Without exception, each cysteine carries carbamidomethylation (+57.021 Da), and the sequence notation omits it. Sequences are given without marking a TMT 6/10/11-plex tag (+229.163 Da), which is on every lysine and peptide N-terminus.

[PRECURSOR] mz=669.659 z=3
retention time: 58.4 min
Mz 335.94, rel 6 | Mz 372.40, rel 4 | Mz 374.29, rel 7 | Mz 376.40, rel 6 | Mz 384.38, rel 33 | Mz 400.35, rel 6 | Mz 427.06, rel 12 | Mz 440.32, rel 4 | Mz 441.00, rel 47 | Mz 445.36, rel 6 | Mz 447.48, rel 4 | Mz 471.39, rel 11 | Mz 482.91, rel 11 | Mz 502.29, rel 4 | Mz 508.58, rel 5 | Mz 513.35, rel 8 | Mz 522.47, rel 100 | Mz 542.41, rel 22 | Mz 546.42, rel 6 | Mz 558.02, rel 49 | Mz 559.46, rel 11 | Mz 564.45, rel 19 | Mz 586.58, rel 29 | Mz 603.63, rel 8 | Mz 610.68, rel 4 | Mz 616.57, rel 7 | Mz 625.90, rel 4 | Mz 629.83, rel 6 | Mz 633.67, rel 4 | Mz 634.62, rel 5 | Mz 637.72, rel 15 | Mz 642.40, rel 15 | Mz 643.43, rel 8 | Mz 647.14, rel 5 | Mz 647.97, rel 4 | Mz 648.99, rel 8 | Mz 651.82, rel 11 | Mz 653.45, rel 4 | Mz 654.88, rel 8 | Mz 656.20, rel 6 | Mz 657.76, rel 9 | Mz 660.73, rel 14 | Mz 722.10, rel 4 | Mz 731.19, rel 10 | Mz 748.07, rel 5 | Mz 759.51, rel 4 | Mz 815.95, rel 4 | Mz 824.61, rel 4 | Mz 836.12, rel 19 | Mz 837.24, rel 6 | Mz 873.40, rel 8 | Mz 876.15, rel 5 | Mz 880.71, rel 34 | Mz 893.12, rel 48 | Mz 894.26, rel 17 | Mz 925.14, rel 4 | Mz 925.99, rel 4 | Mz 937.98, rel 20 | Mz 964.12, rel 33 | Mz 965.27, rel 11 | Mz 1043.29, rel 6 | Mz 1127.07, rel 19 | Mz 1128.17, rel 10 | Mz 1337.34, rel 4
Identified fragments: y6 at 836.12 | y7 +G at 893.12 | y8 +A at 964.12 | y8^2+ at 482.91 | y9 +Y at 1127.07 | y9^2+ at 564.45 | y11 +PL at 1337.34 | b3 +GIA at 471.39 | b4 +A at 542.41 | b6^2+ +QP at 384.38 | b8 +LY at 1043.29 | b8^2+ at 522.47 | b9^2+ +A at 558.02 | b10^2+ +G at 586.58 | b14^2+ at 873.40 | b15^2+ +E at 937.98 | y7-NH3 at 876.15 | b8-H2O^2+ at 513.35 | y11-NH3^2+ or y11-H2O^2+ at 660.73 | y6 13C at 837.24 | y7 13C at 894.26 | y8 13C at 965.27 | y9 13C at 1128.17
Interpretation: GIAAQPLYAGYCNHEN
Confidence: 99%
Modified residues: only the fixed ones | Formula: C85[13C]4H132N23[15N]O27S | Calculated monoisotopic mass: 2005.9519 Da | Explained intensity: 61% | From protein: Beta-hexosaminidase subunit beta (HEXB, P07686) | Location: 540-555 | Observed mass: 2005.955 Da | Cleavage: one end was not made by the enzyme | Stretches of unproven order: G1-A3, Y11-H14

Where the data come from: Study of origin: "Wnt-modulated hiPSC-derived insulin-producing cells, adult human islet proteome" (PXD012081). This one is from Homo sapiens. Conditions of this sample: run type: fraction series; material: hiPSC-derived pancreatic endocrine cells and adult pancreatic islets (mixed in TMT pool); extract: basic pH reversed-phase peptide fraction. Digestion: trypsin. Setup: Orbitrap Fusion, CID. Fragments were measured at unit resolution, so match them within 0.5 m/z.